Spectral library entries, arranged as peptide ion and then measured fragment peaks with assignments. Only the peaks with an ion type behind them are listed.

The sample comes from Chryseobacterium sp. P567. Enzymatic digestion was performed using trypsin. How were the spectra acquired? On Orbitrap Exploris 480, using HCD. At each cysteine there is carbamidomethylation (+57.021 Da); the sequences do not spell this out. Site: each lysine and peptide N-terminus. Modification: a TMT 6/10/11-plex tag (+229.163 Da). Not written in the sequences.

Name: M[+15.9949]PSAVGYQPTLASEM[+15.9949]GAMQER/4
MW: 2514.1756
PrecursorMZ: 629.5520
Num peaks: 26
136.0756 100 imm Y
171.1128 18 int AV
175.1189 18 y1+
181.0971 24 int PT-H2O
199.1079 15 int PT
230.1700 14 tag ion
292.1293 8 int YQ
294.1808 10 int PTL-H2O
312.1925 8 int PTL
377.2057 19 b1+
432.2216 9 y3+
563.2609 21 y4+
568.3292 13 b4-CH4SO+
632.3275 43 b4+
667.3969 11 b5-CH4SO+
691.3191 36 y6+
724.4182 17 b6-CH4SO+
731.3956 22 b5+
774.3529 13 y7-CH4SO+
788.4169 52 b6+
951.4788 11 b7+
990.4282 18 y9-CH4SO+
1054.4280 11 y9+
1061.4650 14 y10-CH4SO+
1125.4659 11 y10+
1174.5481 8 y11-CH4SO+
P(correct): 99%

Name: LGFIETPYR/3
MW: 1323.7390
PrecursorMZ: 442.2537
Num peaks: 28
112.0867 2 imm R-NH3
120.0806 25 imm F
136.0756 4 imm Y
158.0923 4 y1-NH3+
175.1188 24 y1+
218.1210 16 y3++
230.1700 8 tag ion
233.1284 7 int PY-CO
243.1337 2 int IE
261.1233 4 int PY
315.2591 5 a1+
321.1557 5 y2-NH3+
338.1823 10 y2+
343.2542 10 b1+
400.2757 53 b2+
417.2242 2 y3-H2O+
418.2082 13 y3-NH3+
435.2348 40 y3+
519.3489 47 a3+
536.2824 24 y4+
547.3438 100 b3+
632.4328 8 a4+
647.3143 24 y5-H2O+
660.4279 21 b4+
665.3248 26 y5+
760.3983 2 y6-H2O+
761.4745 3 a5+
789.4695 12 b5+
P(correct): 99%